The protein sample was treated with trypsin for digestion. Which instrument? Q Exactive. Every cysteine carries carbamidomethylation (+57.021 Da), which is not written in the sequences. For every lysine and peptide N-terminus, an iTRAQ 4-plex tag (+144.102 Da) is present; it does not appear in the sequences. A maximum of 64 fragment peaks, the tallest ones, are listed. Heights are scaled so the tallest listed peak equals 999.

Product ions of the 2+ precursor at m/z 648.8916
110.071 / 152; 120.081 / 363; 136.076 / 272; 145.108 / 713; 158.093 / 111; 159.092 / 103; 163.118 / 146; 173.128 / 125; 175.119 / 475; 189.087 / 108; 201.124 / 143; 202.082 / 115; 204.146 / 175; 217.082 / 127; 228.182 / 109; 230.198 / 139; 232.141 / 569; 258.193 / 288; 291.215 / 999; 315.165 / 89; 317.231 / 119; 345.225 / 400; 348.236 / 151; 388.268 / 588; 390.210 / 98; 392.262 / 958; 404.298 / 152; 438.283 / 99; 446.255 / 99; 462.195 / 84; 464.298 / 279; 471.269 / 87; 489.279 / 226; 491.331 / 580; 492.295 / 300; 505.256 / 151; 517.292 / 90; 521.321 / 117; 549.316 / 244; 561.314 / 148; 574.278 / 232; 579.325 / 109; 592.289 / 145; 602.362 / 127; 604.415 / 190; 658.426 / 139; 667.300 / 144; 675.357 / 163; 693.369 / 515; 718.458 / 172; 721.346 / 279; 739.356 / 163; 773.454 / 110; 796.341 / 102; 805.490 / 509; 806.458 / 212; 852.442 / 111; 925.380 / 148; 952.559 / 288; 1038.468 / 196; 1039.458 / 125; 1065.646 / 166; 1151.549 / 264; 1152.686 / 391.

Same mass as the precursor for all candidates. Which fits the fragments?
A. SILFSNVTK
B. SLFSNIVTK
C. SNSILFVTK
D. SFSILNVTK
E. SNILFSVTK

B: SLFSNIVTK. Match counts for b and y ions: 8 for A, 14 for B, 6 for C, 8 for D and 6 for E.

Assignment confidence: 99%
Ions assigned:
120.08: F immonium
145.11: cleaved tag
173.13: internal-VT-CO
201.12: internal-VT
202.08: internal-SN
204.15: a1
232.14: b1
291.22: y1
315.17: internal-SNI
317.23: a2
345.23: b2
392.26: y2
464.30: a3
491.33: y3
492.30: b3
561.31: b4-H2O
579.33: b4
604.42: y4
675.36: b5-H2O
693.37: b5
718.46: y5
805.49: y6
806.46: b6
952.56: y7
1065.65: y8